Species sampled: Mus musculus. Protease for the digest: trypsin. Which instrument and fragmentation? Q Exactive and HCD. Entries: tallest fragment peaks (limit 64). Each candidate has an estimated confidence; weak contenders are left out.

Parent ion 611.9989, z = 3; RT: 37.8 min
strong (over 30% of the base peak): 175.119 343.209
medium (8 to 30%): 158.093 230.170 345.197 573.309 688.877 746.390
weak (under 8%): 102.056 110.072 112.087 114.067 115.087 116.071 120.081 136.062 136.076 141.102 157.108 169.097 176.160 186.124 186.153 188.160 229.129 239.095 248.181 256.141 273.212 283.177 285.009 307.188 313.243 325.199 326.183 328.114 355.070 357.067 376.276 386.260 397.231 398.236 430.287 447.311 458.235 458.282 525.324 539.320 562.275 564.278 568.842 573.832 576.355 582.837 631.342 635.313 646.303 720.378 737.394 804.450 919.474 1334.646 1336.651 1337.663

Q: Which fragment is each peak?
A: [(175.12, "y1"), (343.21, "y3"), (458.24, "y4"), (631.34, "y9^2"), (345.20, "b1"), (458.28, "b2"), (573.31, "b3"), (720.38, "b4"), (539.32, "b5^2"), (582.84, "b6^2"), (688.88, "b8^2"), (746.39, "b9^2"), (157.11, "y1-H2O"), (158.09, "y1-NH3"), (229.13, "y2-NH3"), (325.20, "y3-H2O"), (326.18, "y3-NH3"), (573.83, "b6-H2O^2"), (430.29, "a2"), (141.10, "int. PA-CO"), (169.10, "int. PA"), (328.11, "int. PDD"), (112.09, "imm. R-NH3"), (120.08, "imm. F"), (230.17, "intact tag")]

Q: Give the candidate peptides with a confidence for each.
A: (+229.16)-DLDFK(+229.16)SPDDPAR (99%)

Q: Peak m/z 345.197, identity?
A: Identity of m/z 345.197: b1 - the first residue (D), charge 1+.

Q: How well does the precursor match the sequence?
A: From the calculated m/z, 611.9964, an error of +4.1 ppm follows.

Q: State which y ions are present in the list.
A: y1, y3, y4 and y9.